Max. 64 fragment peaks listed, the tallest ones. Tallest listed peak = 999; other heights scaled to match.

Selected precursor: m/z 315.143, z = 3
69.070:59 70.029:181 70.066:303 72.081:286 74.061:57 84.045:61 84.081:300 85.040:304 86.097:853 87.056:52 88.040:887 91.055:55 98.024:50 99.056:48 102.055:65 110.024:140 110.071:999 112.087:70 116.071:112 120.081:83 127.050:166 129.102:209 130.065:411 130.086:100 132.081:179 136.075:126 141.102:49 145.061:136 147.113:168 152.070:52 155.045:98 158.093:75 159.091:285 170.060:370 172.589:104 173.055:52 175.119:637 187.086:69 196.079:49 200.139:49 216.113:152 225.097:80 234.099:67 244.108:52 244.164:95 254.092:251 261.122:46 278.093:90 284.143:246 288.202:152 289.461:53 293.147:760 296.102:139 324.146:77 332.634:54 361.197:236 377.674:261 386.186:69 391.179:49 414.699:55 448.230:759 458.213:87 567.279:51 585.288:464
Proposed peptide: DGWHSWR, confident
Modifications: none
Elemental formula: C43H54N14O11
Intensity explained: 52%
Bonds covered: 6 of 6
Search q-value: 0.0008
Observed mass: 942.407 Da
Order not fixed by the main ion series: none
Fragment ions:
69.070 59 none
70.029 181 none
70.066 303 none
72.081 286 none
74.061 57 none
84.045 61 none
84.081 300 none
85.040 304 none
86.097 853 none
87.056 52 none
88.040 887 a1
91.055 55 none
98.024 50 none
99.056 48 none
102.055 65 none
110.024 140 none
110.071 999 imm(H)
112.087 70 imm(R-NH3)
116.071 112 none
120.081 83 none
127.050 166 none
129.102 209 none
130.065 411 none
130.086 100 none
132.081 179 none
136.075 126 none
141.102 49 none
145.061 136 a2
147.113 168 none
152.070 52 none
155.045 98 b2-H2O
158.093 75 y1-NH3
159.091 285 imm(W)
170.060 370 none
172.589 104 y2-NH3++
173.055 52 b2
175.119 637 y1
187.086 69 none
196.079 49 none
200.139 49 none
216.113 152 GW-CO internal
225.097 80 HS internal
234.099 67 none
244.108 52 GW internal
244.164 95 none
254.092 251 none
261.122 46 none
278.093 90 none
284.143 246 y4-H2O++
288.202 152 none
289.461 53 none
293.147 760 y4++
296.102 139 none
324.146 77 WH internal
332.634 54 none
361.197 236 y2
377.674 261 y5-NH3++
386.186 69 y5++
391.179 49 none
414.699 55 y6++
448.230 759 y3
458.213 87 none
567.279 51 y4-H2O
585.288 464 y4

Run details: enzyme=trypsin.